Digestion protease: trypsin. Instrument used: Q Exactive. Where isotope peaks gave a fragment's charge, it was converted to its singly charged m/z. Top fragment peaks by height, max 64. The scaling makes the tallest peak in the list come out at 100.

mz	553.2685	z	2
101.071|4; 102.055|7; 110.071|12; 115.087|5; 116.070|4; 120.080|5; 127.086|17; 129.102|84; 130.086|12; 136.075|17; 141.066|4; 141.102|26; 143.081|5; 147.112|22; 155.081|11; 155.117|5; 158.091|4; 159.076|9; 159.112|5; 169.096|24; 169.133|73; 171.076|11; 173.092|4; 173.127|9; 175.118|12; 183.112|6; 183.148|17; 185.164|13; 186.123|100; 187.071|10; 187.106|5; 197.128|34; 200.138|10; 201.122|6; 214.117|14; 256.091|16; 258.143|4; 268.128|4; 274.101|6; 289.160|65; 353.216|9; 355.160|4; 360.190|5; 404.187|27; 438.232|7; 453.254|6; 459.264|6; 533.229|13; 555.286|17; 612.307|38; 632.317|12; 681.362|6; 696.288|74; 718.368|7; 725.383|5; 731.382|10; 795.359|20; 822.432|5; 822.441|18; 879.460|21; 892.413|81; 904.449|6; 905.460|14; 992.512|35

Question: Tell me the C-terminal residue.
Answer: That is arginine (R).

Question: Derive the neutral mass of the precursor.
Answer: The expression (m/z − 1.00728) × 2 evaluates to 1104.522 Da.

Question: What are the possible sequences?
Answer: NVPVYEN(deam)GGR
Posterior probability: 99%

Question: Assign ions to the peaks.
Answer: 102.055: imm(E), 136.075: imm(Y), 158.091: y1-NH3, 175.118: y1, 186.123: a2, 214.117: b2, 289.160: y3, 360.190: int PVY, 404.187: y4, 533.229: y5, 555.286: b5-H2O, 696.288: y6, 795.359: y7, 892.413: y8

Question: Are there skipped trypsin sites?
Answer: None were missed.

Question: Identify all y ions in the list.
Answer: y1, y3, y4, y5, y6, y7 and y8.